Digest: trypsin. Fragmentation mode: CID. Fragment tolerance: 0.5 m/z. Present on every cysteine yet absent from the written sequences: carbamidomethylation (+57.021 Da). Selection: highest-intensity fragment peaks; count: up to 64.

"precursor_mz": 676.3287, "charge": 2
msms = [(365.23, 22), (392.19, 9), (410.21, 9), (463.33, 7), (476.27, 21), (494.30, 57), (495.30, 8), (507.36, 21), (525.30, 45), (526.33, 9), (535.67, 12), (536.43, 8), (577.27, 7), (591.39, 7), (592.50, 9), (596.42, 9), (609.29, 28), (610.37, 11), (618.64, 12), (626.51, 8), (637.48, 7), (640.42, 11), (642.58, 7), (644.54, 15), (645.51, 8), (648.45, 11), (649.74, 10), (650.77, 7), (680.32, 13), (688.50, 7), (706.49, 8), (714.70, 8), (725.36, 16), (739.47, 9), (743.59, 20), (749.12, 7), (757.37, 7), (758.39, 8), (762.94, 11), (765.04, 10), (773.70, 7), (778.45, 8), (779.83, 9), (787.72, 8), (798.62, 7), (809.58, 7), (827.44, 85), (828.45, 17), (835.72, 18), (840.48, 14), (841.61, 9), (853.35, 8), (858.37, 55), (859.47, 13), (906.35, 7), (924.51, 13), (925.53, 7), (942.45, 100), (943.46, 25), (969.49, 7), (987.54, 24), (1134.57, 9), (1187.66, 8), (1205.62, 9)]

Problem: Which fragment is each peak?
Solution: y3 +FAK = 365.23, y4 +E = 494.30, y5 +D = 609.29, y6 +A = 680.32, y7 +F = 827.44, y8 +D = 942.45, y10(2+) +LK = 592.50, b4 = 410.21, b5 +D = 525.30, b8 +FAD = 858.37, b9 +E = 987.54, b10 +F = 1134.57, b11 +A = 1205.62, y4-18 = 476.27, y5-18 = 591.39, b4-18 = 392.19, b5-18 = 507.36, b7-18 = 725.36, b8-18 = 840.48, b9-18 = 969.49, b11-18 = 1187.66, y4 13C = 495.30, b5 13C = 526.33, y5 13C = 610.37, y7 13C = 828.45, b8-18 13C = 841.61, b8 13C = 859.47, y8 13C = 943.46

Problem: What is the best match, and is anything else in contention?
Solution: (pyro)-QGLKDFADEFAK (confidence 0.99)

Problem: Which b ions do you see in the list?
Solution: b4, b5, b8, b9, b10 and b11.

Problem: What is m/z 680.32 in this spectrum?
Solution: The peak at m/z 680.32 is the ion y6, which here means the last 6 residues (ADEFAK), charge 1+.

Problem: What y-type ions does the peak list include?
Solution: y3, y4, y5, y6, y7, y8 and y10.